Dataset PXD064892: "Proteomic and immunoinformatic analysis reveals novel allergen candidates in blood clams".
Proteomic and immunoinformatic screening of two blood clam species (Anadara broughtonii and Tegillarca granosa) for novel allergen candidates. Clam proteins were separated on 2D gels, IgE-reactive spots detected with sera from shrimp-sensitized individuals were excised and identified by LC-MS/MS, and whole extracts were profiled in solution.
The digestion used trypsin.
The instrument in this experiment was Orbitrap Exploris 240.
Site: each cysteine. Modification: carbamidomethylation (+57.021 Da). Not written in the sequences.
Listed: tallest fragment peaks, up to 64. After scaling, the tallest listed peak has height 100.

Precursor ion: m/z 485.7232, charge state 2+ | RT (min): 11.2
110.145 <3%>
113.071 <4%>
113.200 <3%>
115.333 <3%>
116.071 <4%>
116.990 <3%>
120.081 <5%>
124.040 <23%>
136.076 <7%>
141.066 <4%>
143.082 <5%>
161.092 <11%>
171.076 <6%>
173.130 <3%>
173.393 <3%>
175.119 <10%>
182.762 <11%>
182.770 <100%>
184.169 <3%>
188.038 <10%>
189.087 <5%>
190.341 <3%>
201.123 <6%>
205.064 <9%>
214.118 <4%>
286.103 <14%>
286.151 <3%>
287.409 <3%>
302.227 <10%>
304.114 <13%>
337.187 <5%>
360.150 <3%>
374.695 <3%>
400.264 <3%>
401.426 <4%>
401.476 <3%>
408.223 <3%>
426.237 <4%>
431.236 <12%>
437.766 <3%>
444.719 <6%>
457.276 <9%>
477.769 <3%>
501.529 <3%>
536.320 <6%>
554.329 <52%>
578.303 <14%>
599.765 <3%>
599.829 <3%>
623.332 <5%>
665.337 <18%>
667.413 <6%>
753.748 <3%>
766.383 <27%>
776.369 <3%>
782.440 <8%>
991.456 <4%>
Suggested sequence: GM[Oxidation]TSFGAQR
P(correct): 0.99
PTMs: oxidation on M2 | Formula: C39H63N13O14S | Calculated monoisotopic mass: 969.4338 Da | Mass error: -2.0 ppm | Intensity explained: 21% | Backbone bonds with an ion: 5 of 8 | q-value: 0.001 | Order taken from the database: G1-M2, G6-Q8
Peak annotations: 120.081 (F immonium), 141.066 (b2-CH4SO), 175.119 (y1), 205.064 (b2), 286.151 (y2-NH3), 374.695 (y7-H2O^2), 431.236 (y4), 578.303 (y5), 665.337 (y6), 766.383 (y7)